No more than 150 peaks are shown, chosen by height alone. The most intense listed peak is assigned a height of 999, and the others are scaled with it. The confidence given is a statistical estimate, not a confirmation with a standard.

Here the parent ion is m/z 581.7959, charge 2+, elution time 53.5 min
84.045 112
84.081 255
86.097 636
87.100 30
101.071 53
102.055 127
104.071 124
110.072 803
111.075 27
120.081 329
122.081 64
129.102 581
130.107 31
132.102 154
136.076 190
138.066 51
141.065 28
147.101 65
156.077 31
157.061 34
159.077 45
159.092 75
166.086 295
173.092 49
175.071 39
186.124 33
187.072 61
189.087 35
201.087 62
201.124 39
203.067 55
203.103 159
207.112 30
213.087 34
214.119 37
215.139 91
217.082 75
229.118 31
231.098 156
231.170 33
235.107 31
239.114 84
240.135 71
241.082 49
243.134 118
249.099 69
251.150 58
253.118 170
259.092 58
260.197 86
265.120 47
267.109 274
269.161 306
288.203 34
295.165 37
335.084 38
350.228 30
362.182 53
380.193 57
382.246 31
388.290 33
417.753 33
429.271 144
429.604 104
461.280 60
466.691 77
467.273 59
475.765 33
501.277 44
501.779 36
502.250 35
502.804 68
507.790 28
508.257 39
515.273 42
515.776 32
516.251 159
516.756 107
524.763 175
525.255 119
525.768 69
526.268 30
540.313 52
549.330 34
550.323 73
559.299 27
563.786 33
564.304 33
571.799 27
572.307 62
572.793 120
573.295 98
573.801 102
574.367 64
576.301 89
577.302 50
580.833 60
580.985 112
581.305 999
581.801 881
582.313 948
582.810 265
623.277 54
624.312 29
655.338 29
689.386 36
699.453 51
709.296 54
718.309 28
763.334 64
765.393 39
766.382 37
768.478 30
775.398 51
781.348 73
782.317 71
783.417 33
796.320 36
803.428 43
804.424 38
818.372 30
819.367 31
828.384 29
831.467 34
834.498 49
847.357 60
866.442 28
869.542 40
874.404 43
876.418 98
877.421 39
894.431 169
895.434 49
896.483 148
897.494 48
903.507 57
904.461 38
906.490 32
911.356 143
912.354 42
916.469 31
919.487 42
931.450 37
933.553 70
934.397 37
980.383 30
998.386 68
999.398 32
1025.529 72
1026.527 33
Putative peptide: HEIQDGTIHL - 99%
PTMs: none
Monoisotopic mass: 1161.5778 Da
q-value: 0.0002
Source protein: Inactive histone-lysine N-methyltransferase 2E (KMT2E, Q8IZD2)
Neutral mass: 1161.577 Da
Order taken from the database: G6-T7
Fragment matches:
132.102 y1
269.161 y2
382.246 y3
540.313 y5
655.338 y6
896.483 y8
1025.529 y9
267.109 b2
380.193 b3
623.277 b5
781.348 b7
894.431 b8
516.251 b9^2+
251.150 y2-18
765.393 y7-18
249.099 b2-18
362.182 b3-18
763.334 b7-18
876.418 b8-18
239.114 a2
866.442 a8
572.793 precursor-18^2+
84.045 imm. E-18
86.097 imm. L/I
101.071 imm. Q
102.055 imm. E
110.072 imm. H
87.100 imm. L/I 13C
111.075 imm. H 13C
516.756 b9^2+ 13C
573.295 precursor-18^2+ 13C
573.801 precursor-18^2+ 13C2
877.421 b8-18 13C
895.434 b8 13C
897.494 y8 13C
1026.527 y9 13C

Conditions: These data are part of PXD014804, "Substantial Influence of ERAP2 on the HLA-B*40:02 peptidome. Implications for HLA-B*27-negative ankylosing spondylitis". Material from Homo sapiens was analysed. The sample: strain: HMy2.C1R transfected with HLA-B*40:02; material: B lymphoblastoid cells; extract: HLA class I-bound peptides (W6/32 immunoaffinity, acid elution). Note that the peptides were measured with no protease digestion. Instrument: Q Exactive (fragmentation by HCD).